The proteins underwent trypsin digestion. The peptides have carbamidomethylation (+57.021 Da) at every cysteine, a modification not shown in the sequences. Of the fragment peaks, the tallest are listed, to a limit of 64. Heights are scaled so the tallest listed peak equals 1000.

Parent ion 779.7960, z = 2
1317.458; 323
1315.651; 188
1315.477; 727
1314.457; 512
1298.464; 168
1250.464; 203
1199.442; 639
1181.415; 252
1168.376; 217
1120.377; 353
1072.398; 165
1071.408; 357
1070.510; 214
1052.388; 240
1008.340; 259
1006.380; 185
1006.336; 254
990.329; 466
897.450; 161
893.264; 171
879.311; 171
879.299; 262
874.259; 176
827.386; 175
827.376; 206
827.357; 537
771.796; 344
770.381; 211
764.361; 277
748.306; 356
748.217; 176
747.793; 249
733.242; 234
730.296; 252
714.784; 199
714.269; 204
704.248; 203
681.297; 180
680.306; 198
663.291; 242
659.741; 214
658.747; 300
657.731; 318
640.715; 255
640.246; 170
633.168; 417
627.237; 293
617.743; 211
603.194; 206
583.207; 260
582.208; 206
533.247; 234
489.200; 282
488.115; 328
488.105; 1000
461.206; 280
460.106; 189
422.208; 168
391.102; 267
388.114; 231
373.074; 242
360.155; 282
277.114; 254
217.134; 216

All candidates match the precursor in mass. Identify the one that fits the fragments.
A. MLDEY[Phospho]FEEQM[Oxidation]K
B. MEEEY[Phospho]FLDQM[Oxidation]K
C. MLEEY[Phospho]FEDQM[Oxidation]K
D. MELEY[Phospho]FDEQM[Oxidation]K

(A)

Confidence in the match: very high
Fragment matches: 217.134 = a2 | 360.155 = b3 | 422.208 = y3 | 461.206 = a4 | 488.105 = int(DEY[Phospho]) | 489.200 = b4 | 657.731 = y9^2+ | 714.269 = y10^2+ | 747.793 = precursor-64^2+ | 827.357 = y6 | 879.299 = b6 | 990.329 = b7-18 | 1008.340 = b7 | 1052.388 = y7-18 | 1181.415 = y8-18 | 1199.442 = y8 | 1250.464 = y9-64 | 1314.457 = y9